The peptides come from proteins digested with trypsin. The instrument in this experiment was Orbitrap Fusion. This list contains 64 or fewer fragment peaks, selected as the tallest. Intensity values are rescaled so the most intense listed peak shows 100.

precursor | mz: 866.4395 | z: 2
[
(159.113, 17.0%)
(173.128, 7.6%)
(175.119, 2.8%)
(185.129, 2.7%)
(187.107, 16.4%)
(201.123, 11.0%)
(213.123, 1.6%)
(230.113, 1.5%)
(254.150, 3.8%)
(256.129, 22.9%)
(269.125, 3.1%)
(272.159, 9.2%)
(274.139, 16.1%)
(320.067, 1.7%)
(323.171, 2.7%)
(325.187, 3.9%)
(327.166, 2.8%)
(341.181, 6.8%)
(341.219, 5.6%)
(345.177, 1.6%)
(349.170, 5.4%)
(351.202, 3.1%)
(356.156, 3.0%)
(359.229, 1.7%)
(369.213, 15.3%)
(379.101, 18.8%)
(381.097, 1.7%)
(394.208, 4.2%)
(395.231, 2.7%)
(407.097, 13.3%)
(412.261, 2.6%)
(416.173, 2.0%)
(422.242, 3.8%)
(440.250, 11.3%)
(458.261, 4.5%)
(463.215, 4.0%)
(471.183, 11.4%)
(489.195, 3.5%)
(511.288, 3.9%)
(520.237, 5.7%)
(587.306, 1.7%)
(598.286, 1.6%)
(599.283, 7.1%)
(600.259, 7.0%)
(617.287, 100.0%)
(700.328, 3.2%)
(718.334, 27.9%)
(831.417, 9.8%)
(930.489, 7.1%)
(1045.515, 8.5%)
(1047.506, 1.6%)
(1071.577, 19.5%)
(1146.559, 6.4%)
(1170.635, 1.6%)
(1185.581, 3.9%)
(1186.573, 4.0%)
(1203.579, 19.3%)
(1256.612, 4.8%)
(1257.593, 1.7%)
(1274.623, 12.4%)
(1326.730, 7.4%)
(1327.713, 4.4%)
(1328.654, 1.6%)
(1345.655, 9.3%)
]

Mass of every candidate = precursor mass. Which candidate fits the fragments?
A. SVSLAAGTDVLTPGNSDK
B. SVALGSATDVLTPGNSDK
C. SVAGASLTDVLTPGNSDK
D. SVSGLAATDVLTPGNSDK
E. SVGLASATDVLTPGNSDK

Result: A, SVSLAAGTDVLTPGNSDK.

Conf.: high, 99%
Peaks accounted for: 159.113 = a2, 173.128 = int. SL-CO, 185.129 = int. LA, 187.107 = b2, 201.123 = int. SL, 230.113 = int. AGT, 254.150 = int. SLA-H2O, 256.129 = b3-H2O, 269.125 = int. PGN, 272.159 = int. SLA, 274.139 = b3, 349.170 = y3, 356.156 = int. PGNS, 369.213 = b4-H2O, 440.250 = b5-H2O, 458.261 = b5, 463.215 = y4, 471.183 = int. PGNSD, 511.288 = b6-H2O, 520.237 = y5, 599.283 = y6-H2O, 600.259 = y6-NH3, 617.287 = y6, 700.328 = y7-H2O, 718.334 = y7, 831.417 = y8, 930.489 = y9, 1045.515 = y10, 1146.559 = y11, 1185.581 = y12-H2O, 1203.579 = y12, 1256.612 = y13-H2O, 1257.593 = y13-NH3, 1274.623 = y13, 1345.655 = y14